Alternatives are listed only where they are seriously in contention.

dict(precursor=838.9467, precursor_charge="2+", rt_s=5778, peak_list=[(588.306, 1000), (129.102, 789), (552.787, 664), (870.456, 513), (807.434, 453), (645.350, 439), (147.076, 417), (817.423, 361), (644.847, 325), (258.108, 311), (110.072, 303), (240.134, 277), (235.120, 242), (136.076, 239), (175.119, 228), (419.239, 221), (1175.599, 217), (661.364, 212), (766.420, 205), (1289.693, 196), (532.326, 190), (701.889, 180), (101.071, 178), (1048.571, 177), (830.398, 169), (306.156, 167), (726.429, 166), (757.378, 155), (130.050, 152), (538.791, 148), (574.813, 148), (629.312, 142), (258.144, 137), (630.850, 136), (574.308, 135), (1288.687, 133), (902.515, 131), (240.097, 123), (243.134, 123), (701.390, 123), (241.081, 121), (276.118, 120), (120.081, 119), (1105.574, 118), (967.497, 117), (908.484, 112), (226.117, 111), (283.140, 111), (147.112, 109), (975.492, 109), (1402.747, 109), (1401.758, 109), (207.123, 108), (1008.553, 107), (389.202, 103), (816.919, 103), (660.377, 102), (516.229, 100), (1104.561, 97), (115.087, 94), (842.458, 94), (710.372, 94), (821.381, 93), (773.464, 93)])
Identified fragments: 147.08 is y1, 276.12 is y2, 389.20 is y3, 710.37 is y6, 807.43 is y7, 1048.57 is y10, 258.14 is b2, 516.23 is b4, 629.31 is b5, 757.38 is b7, 870.46 is b8, 967.50 is b9, 1104.56 is b10, 552.79 is b10++, 1175.60 is b11, 588.31 is b11++, 1288.69 is b12, 644.85 is b12++, 1401.76 is b13, 701.39 is b13++, 130.05 is y1-NH3, 258.11 is y2-H2O, 902.52 is y8-H2O, 240.13 is b2-H2O, 842.46 is a8, 207.12 is int PH-CO, 235.12 is int PH, 243.13 is int EL, 306.16 is int PHA, 419.24 is int ALPH, 532.33 is int PHAIL, 661.36 is int PHAILE, 101.07 is immonium Q, 110.07 is immonium H, 645.35 is b12++ isotope, 701.89 is b13++ isotope, 1105.57 is b10 isotope, 1289.69 is b12 isotope
Top hit: KEEELGALPHAILEQ (prob. 99%)
Calculated mass: 1675.8781 Da; Explained intensity: 67%; Source protein: Solute carrier family 2, facilitated glucose transporter member 5 (Slc2a5, Q9WV38)

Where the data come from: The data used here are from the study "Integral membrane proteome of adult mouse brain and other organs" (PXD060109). Sample origin: Mus musculus. The sample: genotype: wild type; material: intestine; extract: integral membrane fraction (carbonate-extracted); time: adult. Protein cleavage by trypsin.